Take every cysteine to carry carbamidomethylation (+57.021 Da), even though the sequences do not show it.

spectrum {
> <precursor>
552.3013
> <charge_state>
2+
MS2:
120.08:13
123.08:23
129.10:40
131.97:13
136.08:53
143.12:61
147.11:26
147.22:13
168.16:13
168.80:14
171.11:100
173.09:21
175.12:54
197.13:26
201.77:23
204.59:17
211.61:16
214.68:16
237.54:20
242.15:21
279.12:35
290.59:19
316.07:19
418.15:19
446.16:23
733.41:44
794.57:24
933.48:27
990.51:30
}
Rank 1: IGAELETATAK
Reliability: 99%
Lower-ranked matches: none
Elemental formula: C47H82N12O18; Calculated monoisotopic mass: 1102.5870 Da; Intensity explained: 39%; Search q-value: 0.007; Source protein: Pleiotropic regulatory protein-like (Synpcc7942_0071, Q31S66); Residues: 24-34; Precursor neutral mass: 1102.588 Da
Fragment annotation: y1-H2O 129.10 | a2 143.12 | y1 147.11 | b2 171.11 | b3 242.15 | y7 733.41 | y10 990.51

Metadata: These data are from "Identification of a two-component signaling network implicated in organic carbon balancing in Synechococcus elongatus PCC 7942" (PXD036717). The specimen is from Synechococcus elongatus PCC 7942 = FACHB-805. Recorded for this sample: strain: PCC 7942; material: cells; genotype: sucrose export strain (CscB-SPS); extract: streptavidin-enriched biotinylated proteins; comparison: ManS-APEX2 bait versus parent strain without fusion. Protein digestion was performed with trypsin. MS instrument: Q Exactive. Charge deconvolution was applied to those fragments whose charge was readable.